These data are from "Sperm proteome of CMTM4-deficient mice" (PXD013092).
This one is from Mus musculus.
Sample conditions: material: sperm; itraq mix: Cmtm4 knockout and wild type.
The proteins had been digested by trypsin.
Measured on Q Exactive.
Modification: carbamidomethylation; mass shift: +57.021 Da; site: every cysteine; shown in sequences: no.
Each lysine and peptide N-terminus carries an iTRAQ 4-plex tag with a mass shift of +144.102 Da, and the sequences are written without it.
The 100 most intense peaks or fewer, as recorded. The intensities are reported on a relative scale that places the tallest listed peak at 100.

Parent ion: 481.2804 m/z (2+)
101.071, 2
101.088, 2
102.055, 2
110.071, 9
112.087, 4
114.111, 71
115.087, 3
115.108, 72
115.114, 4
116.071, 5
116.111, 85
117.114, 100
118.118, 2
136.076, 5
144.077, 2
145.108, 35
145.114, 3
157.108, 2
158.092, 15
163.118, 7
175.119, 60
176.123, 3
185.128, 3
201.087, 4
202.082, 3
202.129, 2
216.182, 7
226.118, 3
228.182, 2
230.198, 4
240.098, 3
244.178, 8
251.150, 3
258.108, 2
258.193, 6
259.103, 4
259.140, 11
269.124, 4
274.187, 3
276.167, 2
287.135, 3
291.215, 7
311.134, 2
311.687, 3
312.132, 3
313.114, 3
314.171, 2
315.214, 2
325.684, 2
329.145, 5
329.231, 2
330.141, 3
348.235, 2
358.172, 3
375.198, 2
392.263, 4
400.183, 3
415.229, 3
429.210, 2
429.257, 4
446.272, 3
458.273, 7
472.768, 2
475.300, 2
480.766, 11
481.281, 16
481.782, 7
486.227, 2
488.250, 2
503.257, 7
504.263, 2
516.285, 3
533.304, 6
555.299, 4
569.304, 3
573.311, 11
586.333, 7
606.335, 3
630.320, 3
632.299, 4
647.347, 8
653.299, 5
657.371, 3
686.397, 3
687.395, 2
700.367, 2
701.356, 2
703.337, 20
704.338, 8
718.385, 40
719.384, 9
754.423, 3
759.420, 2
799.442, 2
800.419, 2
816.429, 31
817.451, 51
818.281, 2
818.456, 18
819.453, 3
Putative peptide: VANSGITR
Certainty: 99%
Modifications: only the fixed ones
Monoisotopic mass: 960.5474 Da
Intensity explained: 65%
Bond coverage: 7 of 7
Explained peaks:
* 117.11 = reporter ion
* 116.11 = reporter ion
* 115.11 = reporter ion
* 114.11 = reporter ion
* 175.12 = y1
* 718.39 = y7
* 145.11 = cleaved tag
* 481.28 = parent^2
* 158.09 = y1-NH3
* 573.31 = b5
* 259.14 = y2-NH3
* 719.38 = y7+i
* 244.18 = b1
* 647.35 = y6
* 216.18 = a1
* 481.78 = parent^2+i
* 533.30 = y5
* 555.30 = b5-H2O
* 112.09 = imm(R-NH3)
* 429.26 = b3
* 115.11 = reporter ion
* 259.10 = NSG internal
* 630.32 = y6-NH3
* 516.29 = b4
* 330.14 = ANSG internal
* 176.12 = y1+i
* 446.27 = y4
* 686.40 = b6
* 701.36 = y7-NH3
* 118.12 = reporter ion+i
* 687.40 = b6+i
* 157.11 = y1-H2O
* 315.21 = b2
* 472.77 = parent-NH3^2
* 700.37 = y7-H2O
* 276.17 = y2